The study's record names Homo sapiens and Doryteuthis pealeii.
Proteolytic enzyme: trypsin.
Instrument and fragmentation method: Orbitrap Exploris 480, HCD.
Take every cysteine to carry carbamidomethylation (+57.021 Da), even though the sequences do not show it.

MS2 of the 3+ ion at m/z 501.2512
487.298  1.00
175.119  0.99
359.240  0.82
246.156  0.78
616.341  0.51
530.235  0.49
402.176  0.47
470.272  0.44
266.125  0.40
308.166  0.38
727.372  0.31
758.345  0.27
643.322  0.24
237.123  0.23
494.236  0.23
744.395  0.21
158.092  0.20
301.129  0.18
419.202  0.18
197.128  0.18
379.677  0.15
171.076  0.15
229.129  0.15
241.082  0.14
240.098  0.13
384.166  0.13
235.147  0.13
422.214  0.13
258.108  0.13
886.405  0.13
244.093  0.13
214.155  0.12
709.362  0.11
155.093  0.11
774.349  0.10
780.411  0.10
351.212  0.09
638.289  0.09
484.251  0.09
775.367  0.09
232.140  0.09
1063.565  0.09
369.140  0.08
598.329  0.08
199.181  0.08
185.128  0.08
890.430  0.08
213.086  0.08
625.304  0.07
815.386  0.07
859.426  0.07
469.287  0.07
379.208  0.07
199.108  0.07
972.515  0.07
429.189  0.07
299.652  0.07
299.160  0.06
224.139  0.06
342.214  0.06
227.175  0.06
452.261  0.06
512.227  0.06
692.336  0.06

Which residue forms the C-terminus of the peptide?
R, arginine.

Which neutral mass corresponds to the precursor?
From (m/z − 1.00728) × 3 we get 1500.732 Da.

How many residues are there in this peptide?
12 residues.

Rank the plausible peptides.
TYHQIDQEQIAR 99%

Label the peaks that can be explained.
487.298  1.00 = y4
175.119  0.99 = y1
359.240  0.82 = y3
246.156  0.78 = y2
616.341  0.51 = y5
530.235  0.49 = b4
402.176  0.47 = b3
470.272  0.44 = y4-NH3
266.125  0.40 = internal HQ
308.166  0.38 = ?
727.372  0.31 = y6-NH3
758.345  0.27 = b6
643.322  0.24 = b5
237.123  0.23 = a2
494.236  0.23 = internal HQID
744.395  0.21 = y6
158.092  0.20 = y1-NH3
301.129  0.18 = internal YH
419.202  0.18 = ?
197.128  0.18 = ?
379.677  0.15 = b6^2
171.076  0.15 = ?
229.129  0.15 = y2-NH3
241.082  0.14 = ?
240.098  0.13 = internal QE-H2O
384.166  0.13 = b3-H2O
235.147  0.13 = ?
422.214  0.13 = ?
258.108  0.13 = internal QE
886.405  0.13 = b7
244.093  0.13 = internal DQ
214.155  0.12 = ?
709.362  0.11 = ?
155.093  0.11 = ?
774.349  0.10 = ?
780.411  0.10 = ?
351.212  0.09 = ?
638.289  0.09 = ?
484.251  0.09 = ?
775.367  0.09 = ?
232.140  0.09 = ?
1063.565  0.09 = ?
369.140  0.08 = ?
598.329  0.08 = y5-H2O
199.181  0.08 = ?
185.128  0.08 = internal IA
890.430  0.08 = ?
213.086  0.08 = ?
625.304  0.07 = b5-H2O
815.386  0.07 = ?
859.426  0.07 = y7
469.287  0.07 = y4-H2O
379.208  0.07 = internal HQI
199.108  0.07 = ?
972.515  0.07 = y8
429.189  0.07 = internal YHQ
299.652  0.07 = ?
299.160  0.06 = ?
224.139  0.06 = ?
342.214  0.06 = y3-NH3
227.175  0.06 = ?
452.261  0.06 = ?
512.227  0.06 = b4-H2O
692.336  0.06 = y11-NH3^2

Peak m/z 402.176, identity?
m/z 402.176 is identified as b3, representing the first 3 residues (TYH), charge 1+.